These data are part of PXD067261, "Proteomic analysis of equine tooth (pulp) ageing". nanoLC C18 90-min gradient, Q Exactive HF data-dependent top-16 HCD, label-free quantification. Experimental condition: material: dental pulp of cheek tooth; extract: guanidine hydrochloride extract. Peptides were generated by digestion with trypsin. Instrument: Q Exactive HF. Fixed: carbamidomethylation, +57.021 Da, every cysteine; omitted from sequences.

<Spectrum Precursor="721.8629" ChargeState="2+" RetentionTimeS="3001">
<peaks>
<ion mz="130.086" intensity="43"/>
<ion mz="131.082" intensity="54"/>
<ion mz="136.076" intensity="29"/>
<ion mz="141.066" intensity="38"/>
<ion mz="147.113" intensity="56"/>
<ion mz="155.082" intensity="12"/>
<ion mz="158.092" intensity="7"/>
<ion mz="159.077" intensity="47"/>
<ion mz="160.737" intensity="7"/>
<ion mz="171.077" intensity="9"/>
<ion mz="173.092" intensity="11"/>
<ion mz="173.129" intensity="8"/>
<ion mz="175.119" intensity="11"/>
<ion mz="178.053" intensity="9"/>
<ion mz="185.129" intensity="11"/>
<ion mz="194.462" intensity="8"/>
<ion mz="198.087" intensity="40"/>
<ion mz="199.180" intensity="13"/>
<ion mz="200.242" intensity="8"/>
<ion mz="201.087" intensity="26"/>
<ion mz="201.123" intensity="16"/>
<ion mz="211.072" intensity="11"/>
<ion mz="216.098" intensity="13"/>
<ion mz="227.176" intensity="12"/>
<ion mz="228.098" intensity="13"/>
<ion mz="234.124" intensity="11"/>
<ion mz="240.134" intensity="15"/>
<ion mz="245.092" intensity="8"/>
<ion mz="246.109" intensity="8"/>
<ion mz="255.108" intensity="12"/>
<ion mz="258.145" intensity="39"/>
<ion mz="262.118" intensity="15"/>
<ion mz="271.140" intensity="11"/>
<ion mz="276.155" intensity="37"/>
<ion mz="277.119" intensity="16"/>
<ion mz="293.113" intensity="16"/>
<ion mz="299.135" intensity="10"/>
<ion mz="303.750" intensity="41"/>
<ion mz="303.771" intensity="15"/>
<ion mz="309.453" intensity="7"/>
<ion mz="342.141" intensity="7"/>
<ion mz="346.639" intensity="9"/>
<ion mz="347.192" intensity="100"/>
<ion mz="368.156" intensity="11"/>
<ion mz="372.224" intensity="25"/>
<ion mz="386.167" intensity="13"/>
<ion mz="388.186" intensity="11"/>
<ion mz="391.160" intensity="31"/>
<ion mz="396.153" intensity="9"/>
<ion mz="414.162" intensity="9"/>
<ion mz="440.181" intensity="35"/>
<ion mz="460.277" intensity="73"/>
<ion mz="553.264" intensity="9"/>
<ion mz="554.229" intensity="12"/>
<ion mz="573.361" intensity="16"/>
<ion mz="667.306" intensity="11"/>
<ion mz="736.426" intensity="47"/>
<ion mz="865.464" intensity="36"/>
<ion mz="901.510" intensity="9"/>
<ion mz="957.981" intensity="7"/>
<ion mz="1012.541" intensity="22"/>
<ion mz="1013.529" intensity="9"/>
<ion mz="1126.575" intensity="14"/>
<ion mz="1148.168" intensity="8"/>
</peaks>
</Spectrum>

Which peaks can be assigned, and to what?
y1 +K (147.113), y2 +E (276.155), y3 +A (347.192), y4 +I (460.277), y5 +I (573.361), y6 +Y (736.426), y7 +E (865.464), y8 +F (1012.541), y9 +N (1126.575), b2 +AS (159.077), b3 +G (216.098), y1-17 (130.086), y2-18 (258.145), b2-18 (141.066), b3-18 (198.087), b4-18 (299.135), b5-17 (414.162), a2 (131.082), int. AE-28 (173.092), int. IA (185.129), int. II-28 (199.180), int. AE (201.087), int. II (227.176), int. SGT-18 (228.098), int. NF-28 (234.124), int. SGT (246.109), int. NF (262.118), int. FE (277.119), int. EY (293.113), int. NFE (391.160), int. FEY (440.181), int. FEYI (553.264), imm(Y) (136.076)

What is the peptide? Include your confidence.
ASGTNFEYIIAEK
Assignment confidence: 0.99